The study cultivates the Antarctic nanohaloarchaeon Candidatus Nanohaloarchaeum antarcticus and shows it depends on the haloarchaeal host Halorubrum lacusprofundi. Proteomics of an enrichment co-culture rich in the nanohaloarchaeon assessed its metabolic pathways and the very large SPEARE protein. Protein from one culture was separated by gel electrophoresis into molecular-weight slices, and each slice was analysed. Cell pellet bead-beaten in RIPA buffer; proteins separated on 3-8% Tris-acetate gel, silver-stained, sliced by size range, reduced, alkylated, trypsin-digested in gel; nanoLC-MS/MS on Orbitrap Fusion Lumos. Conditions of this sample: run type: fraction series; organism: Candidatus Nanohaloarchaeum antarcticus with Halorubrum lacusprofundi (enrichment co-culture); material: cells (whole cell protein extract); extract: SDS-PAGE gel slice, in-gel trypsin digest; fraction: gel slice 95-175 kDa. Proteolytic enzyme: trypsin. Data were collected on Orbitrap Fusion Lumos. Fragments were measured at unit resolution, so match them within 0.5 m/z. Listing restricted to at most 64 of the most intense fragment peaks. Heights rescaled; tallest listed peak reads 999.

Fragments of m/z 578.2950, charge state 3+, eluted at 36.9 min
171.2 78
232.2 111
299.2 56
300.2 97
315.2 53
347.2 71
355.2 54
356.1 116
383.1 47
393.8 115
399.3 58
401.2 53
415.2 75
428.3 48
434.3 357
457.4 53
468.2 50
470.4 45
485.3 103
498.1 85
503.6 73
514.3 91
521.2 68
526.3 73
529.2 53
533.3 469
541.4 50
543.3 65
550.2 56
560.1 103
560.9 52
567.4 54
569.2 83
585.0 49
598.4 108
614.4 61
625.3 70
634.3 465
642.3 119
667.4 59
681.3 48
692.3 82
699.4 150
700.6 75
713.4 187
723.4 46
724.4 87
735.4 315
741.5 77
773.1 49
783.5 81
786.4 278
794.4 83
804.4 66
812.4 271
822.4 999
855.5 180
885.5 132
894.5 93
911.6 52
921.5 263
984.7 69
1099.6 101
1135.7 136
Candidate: GIQDAIDVVSTTVSDGR, 0.99
Mods: none; Chemical formula: C71H121N21O29; Calculated mass: 1731.8639 Da; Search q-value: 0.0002; Precursor neutral mass: 1731.863 Da; Stretches of unproven order: G1-I2, D4-A5, G16-R17
Explained peaks:
171.2 78 b2
232.2 111 y2
299.2 56 b3
300.2 97 n/a
315.2 53 n/a
347.2 71 y3
355.2 54 n/a
356.1 116 n/a
383.1 47 n/a
393.8 115 n/a
399.3 58 n/a
401.2 53 n/a
415.2 75 n/a
428.3 48 n/a
434.3 357 y4
457.4 53 n/a
468.2 50 b5-NH3
470.4 45 n/a
485.3 103 b5
498.1 85 n/a
503.6 73 n/a
514.3 91 n/a
521.2 68 n/a
526.3 73 n/a
529.2 53 n/a
533.3 469 y5
541.4 50 b11-H2O^2
543.3 65 n/a
550.2 56 n/a
560.1 103 n/a
560.9 52 n/a
567.4 54 n/a
569.2 83 n/a
585.0 49 n/a
598.4 108 b6
614.4 61 n/a
625.3 70 n/a
634.3 465 y6
642.3 119 n/a
667.4 59 n/a
681.3 48 n/a
692.3 82 n/a
699.4 150 n/a
700.6 75 n/a
713.4 187 b7
723.4 46 n/a
724.4 87 n/a
735.4 315 y7
741.5 77 n/a
773.1 49 n/a
783.5 81 n/a
786.4 278 n/a
794.4 83 b8-H2O
804.4 66 y8-H2O
812.4 271 b8
822.4 999 y8
855.5 180 n/a
885.5 132 n/a
894.5 93 b9-NH3
911.6 52 b9
921.5 263 y9
984.7 69 n/a
1099.6 101 b11
1135.7 136 y11